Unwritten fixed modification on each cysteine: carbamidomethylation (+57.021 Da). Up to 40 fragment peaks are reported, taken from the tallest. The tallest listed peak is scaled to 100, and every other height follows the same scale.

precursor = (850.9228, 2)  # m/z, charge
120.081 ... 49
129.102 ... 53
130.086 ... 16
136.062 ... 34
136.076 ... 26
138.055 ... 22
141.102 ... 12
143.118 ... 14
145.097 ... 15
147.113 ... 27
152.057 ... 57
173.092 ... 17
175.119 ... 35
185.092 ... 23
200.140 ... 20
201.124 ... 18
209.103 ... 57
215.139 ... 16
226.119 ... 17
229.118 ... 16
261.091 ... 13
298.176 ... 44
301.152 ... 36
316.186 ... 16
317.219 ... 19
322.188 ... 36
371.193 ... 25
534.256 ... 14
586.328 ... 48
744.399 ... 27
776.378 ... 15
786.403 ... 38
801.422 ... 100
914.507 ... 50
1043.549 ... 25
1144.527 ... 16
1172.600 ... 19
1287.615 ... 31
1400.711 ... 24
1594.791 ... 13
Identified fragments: {"801.422": "y8", "914.507": "y9", "586.328": "y5", "298.176": "TPV internal", "301.152": "b3", "175.119": "y1", "1287.615": "y12", "744.399": "y7", "1043.549": "y10", "1400.711": "y13", "1172.600": "y11", "173.092": "b2", "145.097": "a2"}
Rank 1: TAQLDEELGGTPVQSR
Probability correct: 99%
Not ruled out: none close
Modifications: none | Calculated monoisotopic mass: 1699.8377 Da | Matched intensity: 41% | Cleavages seen: 10 of 15 | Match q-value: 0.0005 | From protein: Gelsolin (Gsn, P13020) | Measured neutral mass: 1699.831 Da | Order not fixed by the main ion series: T1-A2, G10-T11, P12-S15

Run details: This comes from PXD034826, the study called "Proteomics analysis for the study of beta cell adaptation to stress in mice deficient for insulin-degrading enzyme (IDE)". The sample under study is from Mus musculus. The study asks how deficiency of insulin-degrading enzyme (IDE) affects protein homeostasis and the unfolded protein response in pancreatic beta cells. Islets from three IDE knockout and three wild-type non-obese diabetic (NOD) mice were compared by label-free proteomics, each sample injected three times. Sample conditions: strain: NOD; material: pancreatic islets. Digestion enzyme: trypsin. For these measurements the instrument was timsTOF. Note that fragments of known charge are reported as if singly charged.